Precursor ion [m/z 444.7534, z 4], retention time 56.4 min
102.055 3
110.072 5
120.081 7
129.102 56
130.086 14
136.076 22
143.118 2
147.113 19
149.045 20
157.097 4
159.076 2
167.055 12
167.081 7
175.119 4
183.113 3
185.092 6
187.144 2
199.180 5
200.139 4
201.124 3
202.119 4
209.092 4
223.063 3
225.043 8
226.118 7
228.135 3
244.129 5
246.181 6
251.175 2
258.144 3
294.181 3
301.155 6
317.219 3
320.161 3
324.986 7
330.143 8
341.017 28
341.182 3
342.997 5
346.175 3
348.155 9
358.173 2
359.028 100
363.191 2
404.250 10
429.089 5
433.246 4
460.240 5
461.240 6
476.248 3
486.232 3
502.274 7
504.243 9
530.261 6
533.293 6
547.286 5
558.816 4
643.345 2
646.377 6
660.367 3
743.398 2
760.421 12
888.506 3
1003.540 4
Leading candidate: AKPSYLIDKNLESAVK
Estimated confidence: 99%
Elemental formula: C80H134N20O25; Calculated monoisotopic mass: 1774.9829 Da; Mass error: +0.9 ppm; From protein: Nck-associated protein 1 (NCKAP1, Q9Y2A7); Location: 43-58; Species: Homo sapiens; Order not fixed by the main ion series: A1-K2, P3-Y5, D8-K9
Fragment ions:
102.055 3 immonium E
110.072 5 n/a
120.081 7 n/a
129.102 56 y1-H2O
130.086 14 y1-NH3
136.076 22 immonium Y
143.118 2 n/a
147.113 19 y1
149.045 20 n/a
157.097 4 n/a
159.076 2 n/a
167.055 12 n/a
167.081 7 n/a
175.119 4 n/a
183.113 3 b2-NH3
185.092 6 n/a
187.144 2 n/a
199.180 5 n/a
200.139 4 b2
201.124 3 n/a
202.119 4 n/a
209.092 4 n/a
223.063 3 n/a
225.043 8 n/a
226.118 7 n/a
228.135 3 n/a
244.129 5 n/a
246.181 6 y2
251.175 2 n/a
258.144 3 y5-H2O^2
294.181 3 n/a
301.155 6 n/a
317.219 3 y3
320.161 3 n/a
324.986 7 n/a
330.143 8 internal PSY-H2O
341.017 28 n/a
341.182 3 n/a
342.997 5 n/a
346.175 3 n/a
348.155 9 internal PSY
358.173 2 internal DKN
359.028 100 n/a
363.191 2 n/a
404.250 10 y4
429.089 5 n/a
433.246 4 n/a
460.240 5 n/a
461.240 6 internal PSYL
476.248 3 internal KPSY
486.232 3 n/a
502.274 7 y9^2
504.243 9 n/a
530.261 6 b5-NH3
533.293 6 y5
547.286 5 b5
558.816 4 y10^2
643.345 2 b6-NH3
646.377 6 y6
660.367 3 b6
743.398 2 y7-NH3
760.421 12 y7
888.506 3 n/a
1003.540 4 y9

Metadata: Species sampled: Homo sapiens. Conditions of this sample: material: primary fibroblasts; treatment: untreated control; extract: cytoplasmic fraction; method: LC-MS/MS data-dependent, Q Exactive, label-free. The digest was prepared with trypsin. Ion dissociation was performed by HCD.